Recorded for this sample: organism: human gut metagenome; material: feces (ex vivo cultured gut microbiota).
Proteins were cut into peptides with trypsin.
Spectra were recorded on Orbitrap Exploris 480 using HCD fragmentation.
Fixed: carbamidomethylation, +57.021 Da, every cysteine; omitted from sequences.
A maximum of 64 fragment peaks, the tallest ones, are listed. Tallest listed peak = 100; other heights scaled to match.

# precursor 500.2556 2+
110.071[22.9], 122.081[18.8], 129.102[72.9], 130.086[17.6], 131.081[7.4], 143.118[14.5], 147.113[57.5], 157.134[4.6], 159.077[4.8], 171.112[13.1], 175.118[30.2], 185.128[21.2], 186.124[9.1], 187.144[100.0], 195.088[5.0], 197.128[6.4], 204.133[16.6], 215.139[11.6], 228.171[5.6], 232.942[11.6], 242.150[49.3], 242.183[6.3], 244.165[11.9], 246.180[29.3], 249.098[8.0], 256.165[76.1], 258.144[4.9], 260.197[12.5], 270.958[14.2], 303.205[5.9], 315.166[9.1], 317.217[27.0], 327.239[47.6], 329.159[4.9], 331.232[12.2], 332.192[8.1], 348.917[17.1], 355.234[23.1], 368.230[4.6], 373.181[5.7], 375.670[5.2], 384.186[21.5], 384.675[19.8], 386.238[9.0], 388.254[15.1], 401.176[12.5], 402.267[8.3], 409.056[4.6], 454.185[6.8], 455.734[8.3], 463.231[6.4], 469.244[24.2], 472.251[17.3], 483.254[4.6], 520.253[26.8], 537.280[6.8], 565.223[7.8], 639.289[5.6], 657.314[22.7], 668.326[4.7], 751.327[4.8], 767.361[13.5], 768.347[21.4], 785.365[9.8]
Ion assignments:
110.071 H immonium
129.102 y1-H2O
130.086 y1-NH3
147.113 y1
186.124 y2-H2O
187.144 a2
197.128 b2-H2O
204.133 y2
215.139 b2
315.166 y3-NH3
329.159 y6++
332.192 y3
384.675 y7-NH3++
454.185 QHGM internal
463.231 y4
520.253 y5
537.280 b5
657.314 y6
668.326 b6
768.347 y7-NH3
785.365 y7
Possible identities: {"TIQHGMQGK": "99%"}
Modified residues: none
Precursor error: -0.1 ppm
Intensity explained: 41%
Bond coverage: 7 of 8
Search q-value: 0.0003
Precursor neutral mass: 998.497 Da